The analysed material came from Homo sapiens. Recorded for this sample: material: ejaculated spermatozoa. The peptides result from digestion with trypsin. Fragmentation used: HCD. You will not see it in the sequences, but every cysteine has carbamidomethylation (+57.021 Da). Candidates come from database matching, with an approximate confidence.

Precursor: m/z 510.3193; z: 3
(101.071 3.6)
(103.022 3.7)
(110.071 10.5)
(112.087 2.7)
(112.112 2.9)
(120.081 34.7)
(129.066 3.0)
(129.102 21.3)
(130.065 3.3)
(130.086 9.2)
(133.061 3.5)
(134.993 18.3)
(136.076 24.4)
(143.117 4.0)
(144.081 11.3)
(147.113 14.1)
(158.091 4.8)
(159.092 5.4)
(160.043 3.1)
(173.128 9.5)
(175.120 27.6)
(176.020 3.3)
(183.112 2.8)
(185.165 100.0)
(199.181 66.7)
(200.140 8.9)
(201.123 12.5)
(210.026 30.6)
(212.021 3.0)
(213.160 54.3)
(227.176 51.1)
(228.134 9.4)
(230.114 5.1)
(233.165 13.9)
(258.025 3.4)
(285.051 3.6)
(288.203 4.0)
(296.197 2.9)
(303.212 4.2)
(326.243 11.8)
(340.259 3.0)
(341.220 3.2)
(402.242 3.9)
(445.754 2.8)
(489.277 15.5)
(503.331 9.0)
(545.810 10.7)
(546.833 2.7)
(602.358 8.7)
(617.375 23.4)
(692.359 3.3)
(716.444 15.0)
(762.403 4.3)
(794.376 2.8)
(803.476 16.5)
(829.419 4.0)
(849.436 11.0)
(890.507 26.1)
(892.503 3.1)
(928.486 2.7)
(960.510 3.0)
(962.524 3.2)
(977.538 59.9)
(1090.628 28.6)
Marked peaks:
147.113	y(1)
303.212	y(2)
503.331	y(4)
617.375	y(5)
716.444	y(6)
803.476	y(7)
402.242	y(7)^2
890.507	y(8)
445.754	y(8)^2
977.538	y(9)
489.277	y(9)^2
1090.628	y(10)
545.810	y(10)^2
602.358	y(11)^2
213.160	b(2)
326.243	b(3)
129.102	y(1)-H2O
130.086	y(1)-NH3
200.140	y(3)-NH3^2
960.510	y(9)-NH3
185.165	a(2)
173.128	LS-CO internal
183.112	LS-H2O internal
199.181	LL-CO internal
201.123	LS internal
227.176	LL internal
340.259	LLL internal
112.087	imm(R-NH3)
Potential peptides: {"LVLLLSSSVNSLRK": "firm"}
Mods: none
Intensity explained: 68%
From protein: Dynein axonemal heavy chain 8 (DNAH8, Q96JB1)
Position in protein: 985-998